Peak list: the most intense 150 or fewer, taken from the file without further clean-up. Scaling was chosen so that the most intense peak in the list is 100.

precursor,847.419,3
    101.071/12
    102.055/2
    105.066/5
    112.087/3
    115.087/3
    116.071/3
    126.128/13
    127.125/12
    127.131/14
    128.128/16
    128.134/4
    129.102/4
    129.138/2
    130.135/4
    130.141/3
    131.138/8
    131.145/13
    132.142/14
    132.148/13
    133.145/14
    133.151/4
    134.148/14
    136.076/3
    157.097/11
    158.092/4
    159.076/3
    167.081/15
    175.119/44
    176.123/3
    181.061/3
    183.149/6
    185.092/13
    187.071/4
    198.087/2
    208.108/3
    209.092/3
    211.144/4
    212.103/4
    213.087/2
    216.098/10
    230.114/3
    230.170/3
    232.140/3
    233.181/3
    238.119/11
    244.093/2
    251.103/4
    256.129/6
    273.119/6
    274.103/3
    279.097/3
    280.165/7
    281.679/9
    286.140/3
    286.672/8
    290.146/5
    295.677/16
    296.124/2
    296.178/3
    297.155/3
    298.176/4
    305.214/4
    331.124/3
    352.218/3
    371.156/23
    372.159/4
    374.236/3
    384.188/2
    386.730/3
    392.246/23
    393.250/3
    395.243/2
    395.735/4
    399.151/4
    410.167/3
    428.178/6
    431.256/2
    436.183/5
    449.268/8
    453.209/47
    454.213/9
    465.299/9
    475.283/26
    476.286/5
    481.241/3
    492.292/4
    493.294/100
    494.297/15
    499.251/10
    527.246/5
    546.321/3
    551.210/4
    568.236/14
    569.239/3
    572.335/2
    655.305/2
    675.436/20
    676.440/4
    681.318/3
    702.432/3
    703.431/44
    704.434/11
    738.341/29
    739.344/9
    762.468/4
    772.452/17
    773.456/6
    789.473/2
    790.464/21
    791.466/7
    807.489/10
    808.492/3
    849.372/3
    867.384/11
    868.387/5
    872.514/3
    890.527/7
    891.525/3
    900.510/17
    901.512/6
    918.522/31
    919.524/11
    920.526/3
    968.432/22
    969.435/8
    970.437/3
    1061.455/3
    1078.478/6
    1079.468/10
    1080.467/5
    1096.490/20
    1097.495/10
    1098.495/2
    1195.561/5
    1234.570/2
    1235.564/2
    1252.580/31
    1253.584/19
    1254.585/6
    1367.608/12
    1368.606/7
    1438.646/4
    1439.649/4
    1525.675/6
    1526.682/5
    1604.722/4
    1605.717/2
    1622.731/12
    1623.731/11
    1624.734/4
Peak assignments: 175.119: y1, 290.146: y2, 453.209: y3, 568.236: y4, 681.318: y5, 738.341: y6, 867.384: y7, 968.432: y8, 1096.490: y9, 1195.561: y10, 1252.580: y11, 1367.608: y12, 1438.646: y13, 1525.675: y14, 1622.731: y15, 392.246: b1, 493.294: b2, 703.431: b4, 790.464: b5, 918.522: b6, 158.092: y1-NH3, 273.119: y2-NH3, 436.183: y3-NH3, 551.210: y4-NH3, 849.372: y7-H2O, 1078.478: y9-H2O, 1079.468: y9-NH3, 1234.570: y11-H2O, 1604.722: y15-H2O, 475.283: b2-H2O, 572.335: b3-H2O, 772.452: b5-H2O, 900.510: b6-H2O, 465.299: a2, 675.436: a4, 762.468: a5, 890.527: a6, 129.102: internal-GV-CO, 157.097: internal-GV, 159.076: internal-SA, 167.081: internal-PS-H2O, 183.149: internal-PL-CO, 185.092: internal-PS, 187.071: internal-AN(+0.98), 198.087: internal-SQ-H2O, 211.144: internal-PL, 212.103: internal-QT-H2O, 216.098: internal-SQ, 230.114: internal-QT, 238.119: internal-PSA-H2O, 244.093: internal-AN(+0.98)G, 251.103: internal-DY-CO, 256.129: internal-PSA, 274.103: internal-SAN(+0.98), 279.097: internal-DY, 280.165: internal-PLS-H2O, 286.140: internal-GLD, 298.176: internal-PLS, 331.124: internal-SAN(+0.98)G, 371.156: internal-PSAN(+0.98), 384.188: internal-QPSA, 428.178: internal-PSAN(+0.98)G, 527.246: internal-PSAN(+0.98)GV, 101.071: Q immonium, 102.055: E immonium, 112.087: R-NH3 immonium, 136.076: Y immonium, 305.214: intact tag, 126.128: reporter, 127.125: reporter, 127.131: reporter, 128.128: reporter, 128.134: reporter, 129.138: reporter, 130.135: reporter, 130.141: reporter, 131.138: reporter, 131.145: reporter, 132.142: reporter, 132.148: reporter, 133.145: reporter, 133.151: reporter, 134.148: reporter, 176.123: y1 M+1, 372.159: internal-PSAN(+0.98) M+1, 393.250: b1 M+1, 454.213: y3 M+1, 476.286: b2-H2O M+1, 494.297: b2 M+1, 569.239: y4 M+1, 676.440: a4 M+1, 704.434: b4 M+1, 739.344: y6 M+1, 773.456: b5-H2O M+1, 791.466: b5 M+1, 868.387: y7 M+1, 891.525: a6 M+1, 901.512: b6-H2O M+1, 919.524: b6 M+1, 920.526: b6 M+2, 969.435: y8 M+1, 970.437: y8 M+2, 1080.467: y9-NH3 M+1, 1097.495: y9 M+1, 1098.495: y9 M+2, 1235.564: y11-H2O M+1, 1253.584: y11 M+1, 1254.585: y11 M+2, 1368.606: y12 M+1, 1439.649: y13 M+1, 1526.682: y14 M+1, 1605.717: y15-H2O M+1, 1623.731: y15 M+1, 1624.734: y15 M+2
Candidate sequences:
#1 (+304.21)-STPLSQPSAN(+0.98)GVQTEGLDYDR (99%)
PTMs: a TMTpro tag on the N-terminus and deamidation on N10 | Elemental formula: C101[13C]7H171N27[15N]2O41 | Explained intensity: 88% | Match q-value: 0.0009 | Protein match: Protein enabled homolog (ENAH, Q8N8S7) | Residues: 537-557 | Organism: Homo sapiens | Neutral mass: 2539.235 Da

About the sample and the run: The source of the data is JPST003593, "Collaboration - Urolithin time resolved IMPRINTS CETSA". Taxonomy: Homo sapiens. Recorded for this sample: strain: HEK293; material: cells; fraction: 2. Digestion: trypsin. The peptide ions were fragmented by HCD; the mass spectrometer was Q Exactive.